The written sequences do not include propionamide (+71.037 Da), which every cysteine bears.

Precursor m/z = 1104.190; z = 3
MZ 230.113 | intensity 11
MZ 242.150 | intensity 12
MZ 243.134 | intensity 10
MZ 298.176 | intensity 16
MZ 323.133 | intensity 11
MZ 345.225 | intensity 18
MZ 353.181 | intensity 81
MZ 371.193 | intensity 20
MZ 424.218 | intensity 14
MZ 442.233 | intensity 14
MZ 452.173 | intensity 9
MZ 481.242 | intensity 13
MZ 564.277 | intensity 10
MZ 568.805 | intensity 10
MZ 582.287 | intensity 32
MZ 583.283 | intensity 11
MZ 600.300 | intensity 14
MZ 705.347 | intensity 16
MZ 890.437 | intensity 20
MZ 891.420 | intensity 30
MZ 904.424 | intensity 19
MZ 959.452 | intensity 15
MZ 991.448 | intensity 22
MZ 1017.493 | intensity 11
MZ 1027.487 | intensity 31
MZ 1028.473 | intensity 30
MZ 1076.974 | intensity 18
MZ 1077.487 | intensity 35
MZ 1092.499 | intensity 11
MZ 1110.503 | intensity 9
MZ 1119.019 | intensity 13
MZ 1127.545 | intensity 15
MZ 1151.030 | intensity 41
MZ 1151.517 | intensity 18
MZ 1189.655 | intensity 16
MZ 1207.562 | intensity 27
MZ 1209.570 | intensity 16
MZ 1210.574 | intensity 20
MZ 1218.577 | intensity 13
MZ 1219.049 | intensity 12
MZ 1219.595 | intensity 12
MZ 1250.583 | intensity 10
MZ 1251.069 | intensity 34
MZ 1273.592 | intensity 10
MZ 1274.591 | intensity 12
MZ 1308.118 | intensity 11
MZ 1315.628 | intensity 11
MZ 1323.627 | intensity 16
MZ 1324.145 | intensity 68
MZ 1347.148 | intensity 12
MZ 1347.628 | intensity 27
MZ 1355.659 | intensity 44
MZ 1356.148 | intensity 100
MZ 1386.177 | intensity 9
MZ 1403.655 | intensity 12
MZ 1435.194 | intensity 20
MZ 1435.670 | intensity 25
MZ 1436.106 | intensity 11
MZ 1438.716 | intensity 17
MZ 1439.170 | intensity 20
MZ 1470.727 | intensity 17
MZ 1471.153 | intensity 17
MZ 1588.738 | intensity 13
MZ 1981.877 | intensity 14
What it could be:
#1 ELQAGTPLSLFGDTYESQVM[+15.9949]VHGQ[+0.9840]GSSEGLR, probability 90%
Chemical formula: C141H220N38O52S
Monoisotopic mass: 3309.5460 Da
Protein: 3-hydroxyanthranilate 3,4-dioxygenase (HAAO, Q0VCA8)
Species: Bos taurus
Annotation: 230.11 is internal-AGT; 242.15 is internal-LQ; 243.13 is b2; 298.18 is internal-PLS; 345.23 is y3; 353.18 is y7^2+; 371.19 is b3; 424.22 is b4-18; 442.23 is b4; 481.24 is b5-18; 564.28 is y11^2+; 582.29 is b6-18; 583.28 is b6-17; 600.30 is b6; 705.35 is y7; 891.42 is y9; 959.45 is y18-64^2+; 991.45 is y18^2+; 1028.47 is y10; 1077.49 is y20^2+; 1110.50 is y11-17; 1127.55 is y11; 1151.03 is y21^2+; 1207.56 is y22^2+; 1210.57 is b22^2+; 1251.07 is y23^2+; 1274.59 is y12; 1323.63 is b25-17^2+; 1324.15 is y25-64^2+; 1347.15 is y25-18^2+; 1347.63 is y25-17^2+; 1355.66 is y13-18; 1356.15 is y25^2+; 1435.19 is y27^2+; 1588.74 is y15; 1981.88 is y18

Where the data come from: Source organism: Bos taurus. Sample details: strain: German Holstein; material: kidney cortex and medulla; medium: total mixed ration, 15% crude protein. Digestion: trypsin. What were the spectra measured on? Q Exactive HF.